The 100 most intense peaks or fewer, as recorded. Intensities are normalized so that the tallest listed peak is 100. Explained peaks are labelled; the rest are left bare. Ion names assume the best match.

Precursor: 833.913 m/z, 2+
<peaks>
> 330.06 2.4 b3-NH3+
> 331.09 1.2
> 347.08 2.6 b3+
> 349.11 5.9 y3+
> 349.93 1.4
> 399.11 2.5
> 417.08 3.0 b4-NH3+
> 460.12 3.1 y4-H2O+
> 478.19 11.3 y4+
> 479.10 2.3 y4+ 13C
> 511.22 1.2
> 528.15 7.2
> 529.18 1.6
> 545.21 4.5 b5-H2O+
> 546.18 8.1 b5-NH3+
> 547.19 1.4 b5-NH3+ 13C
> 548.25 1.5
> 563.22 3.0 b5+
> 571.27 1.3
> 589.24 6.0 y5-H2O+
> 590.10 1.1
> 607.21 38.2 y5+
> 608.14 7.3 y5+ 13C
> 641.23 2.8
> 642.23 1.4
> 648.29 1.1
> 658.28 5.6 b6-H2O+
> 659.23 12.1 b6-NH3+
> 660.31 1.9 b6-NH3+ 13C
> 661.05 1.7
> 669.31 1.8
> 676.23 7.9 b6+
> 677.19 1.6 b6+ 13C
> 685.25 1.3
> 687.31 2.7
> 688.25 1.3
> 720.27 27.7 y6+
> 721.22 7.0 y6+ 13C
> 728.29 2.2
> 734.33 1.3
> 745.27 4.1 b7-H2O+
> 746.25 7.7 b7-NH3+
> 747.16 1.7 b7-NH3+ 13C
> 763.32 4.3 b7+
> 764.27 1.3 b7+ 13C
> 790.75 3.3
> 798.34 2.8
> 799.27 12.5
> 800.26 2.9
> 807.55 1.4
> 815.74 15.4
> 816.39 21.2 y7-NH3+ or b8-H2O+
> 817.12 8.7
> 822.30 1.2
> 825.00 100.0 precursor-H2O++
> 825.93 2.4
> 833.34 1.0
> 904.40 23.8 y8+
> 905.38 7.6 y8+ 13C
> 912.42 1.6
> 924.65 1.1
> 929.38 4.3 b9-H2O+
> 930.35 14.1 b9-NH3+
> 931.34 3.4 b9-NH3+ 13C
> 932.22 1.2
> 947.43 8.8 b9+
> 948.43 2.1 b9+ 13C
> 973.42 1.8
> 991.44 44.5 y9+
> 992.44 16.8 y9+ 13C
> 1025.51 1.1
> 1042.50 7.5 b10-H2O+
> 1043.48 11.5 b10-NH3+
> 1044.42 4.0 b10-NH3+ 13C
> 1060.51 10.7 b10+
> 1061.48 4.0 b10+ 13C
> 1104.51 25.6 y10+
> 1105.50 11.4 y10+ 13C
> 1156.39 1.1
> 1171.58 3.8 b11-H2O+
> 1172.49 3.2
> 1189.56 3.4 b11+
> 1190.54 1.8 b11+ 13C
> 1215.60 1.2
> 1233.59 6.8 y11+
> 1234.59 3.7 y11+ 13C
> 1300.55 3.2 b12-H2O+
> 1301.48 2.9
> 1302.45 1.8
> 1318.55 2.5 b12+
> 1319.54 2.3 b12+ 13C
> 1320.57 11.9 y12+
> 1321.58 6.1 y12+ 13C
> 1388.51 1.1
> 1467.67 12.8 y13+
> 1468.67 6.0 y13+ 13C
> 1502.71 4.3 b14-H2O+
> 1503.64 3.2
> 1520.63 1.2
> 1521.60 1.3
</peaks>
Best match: QAFSELSALIEESDK, 99%
PTMs: none
Monoisotopic mass: 1665.8097 Da
Intensity explained: 84%
Backbone bonds with an ion: 10 of 14
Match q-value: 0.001
Cleavage: one end was not made by the enzyme

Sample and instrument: Sample conditions: organism: Homo sapiens; material: blood serum; extract: polymeric IgA1 fraction. The enzyme used for digestion was trypsin. Recorded on LTQ Orbitrap Velos. Fragment masses are of low resolution, good to about 0.5 m/z.